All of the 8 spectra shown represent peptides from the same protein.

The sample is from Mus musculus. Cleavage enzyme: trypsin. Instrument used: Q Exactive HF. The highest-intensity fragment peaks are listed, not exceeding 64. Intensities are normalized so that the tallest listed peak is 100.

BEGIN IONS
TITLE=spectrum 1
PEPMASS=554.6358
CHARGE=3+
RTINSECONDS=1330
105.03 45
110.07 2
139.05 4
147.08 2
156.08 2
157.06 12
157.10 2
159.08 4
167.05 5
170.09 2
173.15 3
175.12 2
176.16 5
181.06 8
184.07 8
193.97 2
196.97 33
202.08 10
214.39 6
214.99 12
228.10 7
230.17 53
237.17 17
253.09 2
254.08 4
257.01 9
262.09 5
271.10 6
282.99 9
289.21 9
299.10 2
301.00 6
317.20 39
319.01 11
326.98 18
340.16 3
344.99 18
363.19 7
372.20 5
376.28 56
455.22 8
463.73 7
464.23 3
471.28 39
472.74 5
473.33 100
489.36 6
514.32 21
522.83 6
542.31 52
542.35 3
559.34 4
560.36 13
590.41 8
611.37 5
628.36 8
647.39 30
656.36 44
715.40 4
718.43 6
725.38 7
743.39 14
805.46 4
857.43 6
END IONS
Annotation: 376.28 y1 +K(tmt); 473.33 y2 +P; 237.17 y2++; 560.36 y3 +S; 647.39 y4 +S; 718.43 y5 +A; 805.46 y6 +S; 317.20 b1 +(tmt)-S; 471.28 b3 +PG; 542.31 b4 +A; 656.36 b5 +N; 743.39 b6 +S; 857.43 b7 +N; 542.35 y3-H2O; 725.38 b6-H2O; 289.21 a1; 514.32 a4; 628.36 a5; 715.40 a6; 159.08 int(SA); 184.07 int(NS-H2O); 202.08 int(NS); 340.16 int(PGAN); 230.17 tag ion
Candidates, best first:
* (tmt)-SPGANSNSASSPK(tmt): secure

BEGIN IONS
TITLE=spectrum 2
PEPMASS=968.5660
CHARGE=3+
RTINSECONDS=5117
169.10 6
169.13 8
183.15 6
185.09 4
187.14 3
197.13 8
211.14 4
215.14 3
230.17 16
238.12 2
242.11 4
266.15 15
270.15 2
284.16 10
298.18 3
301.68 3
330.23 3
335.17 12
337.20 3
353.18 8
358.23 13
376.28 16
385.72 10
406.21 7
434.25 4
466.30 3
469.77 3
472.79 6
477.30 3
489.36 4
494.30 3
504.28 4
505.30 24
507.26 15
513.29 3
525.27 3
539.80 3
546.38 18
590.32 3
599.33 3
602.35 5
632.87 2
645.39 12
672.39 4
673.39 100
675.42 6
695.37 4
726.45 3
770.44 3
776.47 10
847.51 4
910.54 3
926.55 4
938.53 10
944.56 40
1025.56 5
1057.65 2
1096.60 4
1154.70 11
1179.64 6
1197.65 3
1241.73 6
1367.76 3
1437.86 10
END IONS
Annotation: 376.28 y1 +K(tmt); 489.36 y2 +L; 546.38 y3 +G; 675.42 y4 +E; 776.47 y5 +T; 847.51 y6 +A; 944.56 y7 +P; 472.79 y7++; 1057.65 y8 +L; 1154.70 y9 +P; 1241.73 y10 +S; 1437.86 y12 +PV; 358.23 b1 +(tmt)-Q; 505.30 b2 +F; 602.35 b3 +P; 673.39 b4 +A; 770.44 b5 +P; 938.53 b7 +PA; 1025.56 b8 +S; 1096.60 b9 +A; 1197.65 b10 +T; 1367.76 b12 +LG; 926.55 y7-H2O; 1179.64 b10-H2O; 330.23 a1; 477.30 a2; 645.39 a4; 910.54 a7; 169.10 int(PA); 169.13 int(VP-CO); 183.15 int(PL-CO); 185.09 int(SP); 187.14 int(TL-CO); 197.13 int(VP); 211.14 int(PL); 215.14 int(TL); 266.15 int(PAP); 270.15 int(PAT); 284.16 int(PVS); 298.18 int(SPL); 353.18 int(PPAS); 494.30 int(PVSPL); 525.27 int(PPASAT); 230.17 tag ion
Candidates, best first:
* (tmt)-QFPAPPASATLGVPVSPLPATEGLK(tmt): secure

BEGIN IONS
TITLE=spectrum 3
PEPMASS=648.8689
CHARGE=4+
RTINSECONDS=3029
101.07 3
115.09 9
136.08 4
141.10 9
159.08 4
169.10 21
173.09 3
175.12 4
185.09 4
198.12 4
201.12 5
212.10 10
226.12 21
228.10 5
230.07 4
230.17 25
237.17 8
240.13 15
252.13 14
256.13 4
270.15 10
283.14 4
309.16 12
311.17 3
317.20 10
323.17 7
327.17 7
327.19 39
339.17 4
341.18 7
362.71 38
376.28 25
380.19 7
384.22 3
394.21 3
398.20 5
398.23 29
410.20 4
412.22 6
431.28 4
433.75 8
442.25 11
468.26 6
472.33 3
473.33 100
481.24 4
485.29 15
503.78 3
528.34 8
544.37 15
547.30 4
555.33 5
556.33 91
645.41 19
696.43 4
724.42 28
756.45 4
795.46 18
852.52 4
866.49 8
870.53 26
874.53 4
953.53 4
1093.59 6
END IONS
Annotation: 376.28 y1 +K(tmt); 473.33 y2 +P; 237.17 y2++; 544.37 y3 +A; 645.41 y4 +T; 870.53 y6 +PQ; 317.20 b1 +(tmt)-S; 485.29 b3 +PA; 556.33 b4 +A; 724.42 b6 +PA; 795.46 b7 +A; 866.49 b8 +A; 953.53 b9 +S; 756.45 y5-NH3; 852.52 y6-H2O; 1093.59 b11-H2O; 528.34 a4; 696.43 a6; 141.10 int(PA-CO); 159.08 int(AS); 169.10 int(PA); 173.09 int(AT); 185.09 int(SP); 198.12 int(PQ-CO); 201.12 int(SL); 226.12 int(PQ); 240.13 int(PAA); 252.13 int(PAT-H2O); 256.13 int(SPA); 270.15 int(PAT); 309.16 int(PQT-H2O); 311.17 int(AAPA); 327.17 int(PQT); 341.18 int(PATA); 398.20 int(APQT); 412.22 int(PATAA); 101.07 Imm-Q; 230.17 tag ion
Candidates, best first:
* (tmt)-SPAAPAAASASLSPATAAPQTAPK(tmt): secure

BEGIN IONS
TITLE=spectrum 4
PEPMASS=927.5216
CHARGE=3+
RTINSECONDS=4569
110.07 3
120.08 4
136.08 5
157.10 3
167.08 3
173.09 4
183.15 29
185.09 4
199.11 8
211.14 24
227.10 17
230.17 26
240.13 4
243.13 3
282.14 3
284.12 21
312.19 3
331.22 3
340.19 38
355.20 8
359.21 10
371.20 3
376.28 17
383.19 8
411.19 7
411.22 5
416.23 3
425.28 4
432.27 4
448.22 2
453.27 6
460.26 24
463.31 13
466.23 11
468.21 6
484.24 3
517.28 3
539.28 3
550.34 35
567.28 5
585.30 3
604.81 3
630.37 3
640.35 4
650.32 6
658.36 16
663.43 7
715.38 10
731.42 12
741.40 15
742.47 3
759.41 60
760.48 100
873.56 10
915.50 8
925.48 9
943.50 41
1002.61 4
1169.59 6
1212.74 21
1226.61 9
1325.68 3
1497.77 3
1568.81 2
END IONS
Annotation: 376.28 y1 +K(tmt); 463.31 y2 +S; 550.34 y3 +S; 663.43 y4 +I; 760.48 y5 +P; 873.56 y6 +I; 1002.61 y7 +E; 1212.74 y9 +PL; 359.21 b1 +(tmt)-E; 460.26 b2 +T; 658.36 b4 +PT; 759.41 b5 +T; 943.50 b7 +PS; 1169.59 b9 +PE; 1226.61 b10 +G; 1325.68 b11 +V; 1497.77 b13 +TA; 1568.81 b14 +A; 742.47 y5-H2O; 640.35 b4-H2O; 741.40 b5-H2O; 925.48 b7-H2O; 331.22 a1; 432.27 a2; 630.37 a4; 731.42 a5; 915.50 a7; 157.10 int(GV); 167.08 int(PS-H2O); 173.09 int(TA); 183.15 int(PL-CO); 185.09 int(PS); 199.11 int(TP); 211.14 int(PL); 227.10 int(PE); 240.13 int(AAP); 243.13 int(LE); 282.14 int(PSP); 284.12 int(PEG); 340.19 int(PLE); 383.19 int(TPSP); 411.19 int(PSPE); 411.22 int(APLE); 453.27 int(PLEI); 468.21 int(PSPEG); 484.24 int(PTTPS); 567.28 int(PSPEGV); 230.17 tag ion
Candidates, best first:
* (tmt)-ETPTTPSPEGVTAAPLEIPISSK(tmt): secure

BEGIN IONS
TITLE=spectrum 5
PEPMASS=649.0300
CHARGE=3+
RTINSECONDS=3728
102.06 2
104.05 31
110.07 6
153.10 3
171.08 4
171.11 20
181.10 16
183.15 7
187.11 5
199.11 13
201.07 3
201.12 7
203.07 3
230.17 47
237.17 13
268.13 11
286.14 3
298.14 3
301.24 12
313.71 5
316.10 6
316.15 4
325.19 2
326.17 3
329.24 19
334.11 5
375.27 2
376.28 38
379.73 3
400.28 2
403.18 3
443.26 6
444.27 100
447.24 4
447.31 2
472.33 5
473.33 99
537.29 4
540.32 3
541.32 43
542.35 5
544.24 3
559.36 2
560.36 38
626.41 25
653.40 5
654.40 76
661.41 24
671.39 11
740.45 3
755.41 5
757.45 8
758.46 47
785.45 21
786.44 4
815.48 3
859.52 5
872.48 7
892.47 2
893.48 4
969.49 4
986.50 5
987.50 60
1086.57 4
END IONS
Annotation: 376.28 y1 +K(tmt); 473.33 y2 +P; 237.17 y2++; 560.36 y3 +S; 661.41 y4 +T; 758.46 y5 +P; 379.73 y5++; 859.52 y6 +T; 329.24 b1 +(tmt)-V; 444.27 b2 +D; 541.32 b3 +P; 654.40 b4 +I; 785.45 b5 +M; 872.48 b6 +S; 987.50 b7 +D; 1086.57 b8 +V; 542.35 y3-H2O; 740.45 y5-H2O; 969.49 b7-H2O; 301.24 a1; 626.41 a4; 757.45 a5; 171.11 int(TP-CO); 181.10 int(TP-H2O); 199.11 int(TP); 201.12 int(VT); 203.07 int(SD); 268.13 int(PTS-H2O); 286.14 int(PTS); 298.14 int(DVT-H2O); 316.10 int(MSD-H2O); 316.15 int(DVT); 326.17 int(DPI); 334.11 int(MSD); 403.18 int(SDVT); 544.24 int(PIMSD); 104.05 Imm-M; 230.17 tag ion
Candidates, best first:
* (tmt)-VDPIMSDVTPTSPK(tmt): secure

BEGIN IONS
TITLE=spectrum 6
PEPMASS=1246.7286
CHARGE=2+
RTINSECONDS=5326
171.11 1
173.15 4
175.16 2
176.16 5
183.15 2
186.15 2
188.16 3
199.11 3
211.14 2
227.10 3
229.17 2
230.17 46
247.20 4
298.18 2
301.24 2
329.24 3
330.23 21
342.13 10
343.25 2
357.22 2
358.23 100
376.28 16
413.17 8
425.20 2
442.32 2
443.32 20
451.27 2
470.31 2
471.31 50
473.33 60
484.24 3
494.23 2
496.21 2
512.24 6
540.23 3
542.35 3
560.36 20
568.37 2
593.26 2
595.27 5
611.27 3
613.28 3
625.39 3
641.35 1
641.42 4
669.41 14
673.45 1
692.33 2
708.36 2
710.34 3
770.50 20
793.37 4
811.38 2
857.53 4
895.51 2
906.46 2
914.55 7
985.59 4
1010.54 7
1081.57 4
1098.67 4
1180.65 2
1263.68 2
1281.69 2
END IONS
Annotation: 376.28 y1 +K(tmt); 473.33 y2 +P; 560.36 y3 +S; 673.45 y4 +L; 770.50 y5 +P; 857.53 y6 +S; 914.55 y7 +G; 985.59 y8 +A; 1098.67 y9 +L; 358.23 b1 +(tmt)-Q; 471.31 b2 +I; 568.37 b3 +P; 669.41 b4 +T; 895.51 b6 +PE; 1010.54 b7 +D; 1081.57 b8 +A; 1180.65 b9 +V; 1281.69 b10 +T; 542.35 y3-H2O; 1263.68 b10-H2O; 330.23 a1; 443.32 a2; 641.42 a4; 171.11 int(AV); 183.15 int(IP-CO); 199.11 int(PT); 211.14 int(IP); 227.10 int(PE); 298.18 int(SPL); 342.13 int(PED); 413.17 int(PEDA); 425.20 int(PTPE); 512.24 int(PEDAV); 540.23 int(PTPED); 611.27 int(PTPEDA); 613.28 int(PEDAVT); 230.17 tag ion
Candidates, best first:
* (tmt)-QIPTPEDAVTILAGSPLSPK(tmt): secure

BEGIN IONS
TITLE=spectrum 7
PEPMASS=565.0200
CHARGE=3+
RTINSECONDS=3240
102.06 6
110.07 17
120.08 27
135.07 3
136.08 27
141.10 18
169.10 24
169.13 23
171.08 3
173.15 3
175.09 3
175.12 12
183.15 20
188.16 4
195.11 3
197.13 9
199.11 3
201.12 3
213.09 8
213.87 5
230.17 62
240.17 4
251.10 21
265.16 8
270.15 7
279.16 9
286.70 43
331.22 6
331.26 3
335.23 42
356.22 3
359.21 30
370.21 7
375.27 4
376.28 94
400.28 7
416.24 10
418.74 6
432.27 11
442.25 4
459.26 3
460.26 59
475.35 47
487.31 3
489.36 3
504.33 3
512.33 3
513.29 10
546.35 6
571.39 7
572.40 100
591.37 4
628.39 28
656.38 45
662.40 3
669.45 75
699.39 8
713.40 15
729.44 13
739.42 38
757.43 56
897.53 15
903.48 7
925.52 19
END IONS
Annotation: 376.28 y1 +K(tmt); 475.35 y2 +V; 572.40 y3 +P; 286.70 y3++; 669.45 y4 +P; 335.23 y4++; 359.21 b1 +(tmt)-E; 460.26 b2 +T; 656.38 b4 +PV; 757.43 b5 +T; 925.52 b7 +PA; 442.25 b2-H2O; 739.42 b5-H2O; 331.22 a1; 432.27 a2; 628.39 a4; 729.44 a5; 897.53 a7; 141.10 int(PA-CO); 169.10 int(PA); 169.13 int(PV-CO); 195.11 int(PP); 197.13 int(PV); 199.11 int(TP); 201.12 int(VT); 270.15 int(TPA); 102.06 Imm-E; 230.17 tag ion
Candidates, best first:
* (tmt)-ETPVTPAVPPVK(tmt): secure

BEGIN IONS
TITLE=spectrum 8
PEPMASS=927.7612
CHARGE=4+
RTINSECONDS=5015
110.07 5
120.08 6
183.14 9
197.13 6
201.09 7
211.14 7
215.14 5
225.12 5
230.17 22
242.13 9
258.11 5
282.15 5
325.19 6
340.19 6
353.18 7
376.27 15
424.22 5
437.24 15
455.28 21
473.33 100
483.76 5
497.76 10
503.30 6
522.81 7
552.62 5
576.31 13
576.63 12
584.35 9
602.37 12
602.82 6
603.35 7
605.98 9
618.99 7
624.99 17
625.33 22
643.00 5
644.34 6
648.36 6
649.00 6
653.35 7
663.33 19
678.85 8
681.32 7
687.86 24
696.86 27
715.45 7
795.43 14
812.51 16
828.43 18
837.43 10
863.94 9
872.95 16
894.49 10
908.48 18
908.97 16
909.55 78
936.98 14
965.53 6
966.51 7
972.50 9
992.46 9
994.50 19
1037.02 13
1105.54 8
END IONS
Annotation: 376.27 y1 +K(tmt); 473.33 y2 +P; 602.37 y3 +E; 715.45 y4 +L; 812.51 y5 +P; 909.55 y6 +P; 455.28 y6++; 503.30 b3 +(tmt)-SSV; 663.33 b4 +C(cam); 994.50 b7 +PPH; 497.76 b7++; 602.82 b9++ +PL; 653.35 b10++ +T; 696.86 b11++ +S; 837.43 b14++ +PPS; 872.95 b15++ +A; 936.98 b17++ +AG; 972.50 b18++ +A; 1037.02 b19++ +E; 644.34 b10-H2O++; 687.86 b11-H2O++; 828.43 b14-H2O++; 863.94 b15-H2O++; 966.51 a7; 197.13 int(LT-H2O); 211.14 int(PL); 215.14 int(LT); 258.11 int(GAE); 282.15 int(SPP); 340.19 int(PLE); 353.18 int(PPSA); 424.22 int(PPSAA); 437.24 int(PPLE); 110.07 Imm-H; 230.17 tag ion
Candidates, best first:
* (tmt)-SSVC(cam)PPHPLTSPPSAAGAELGALTASIPPLEPK(tmt): secure

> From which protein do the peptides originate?
Nascent polypeptide-associated complex subunit alpha, muscle-specific form (Naca, P70670).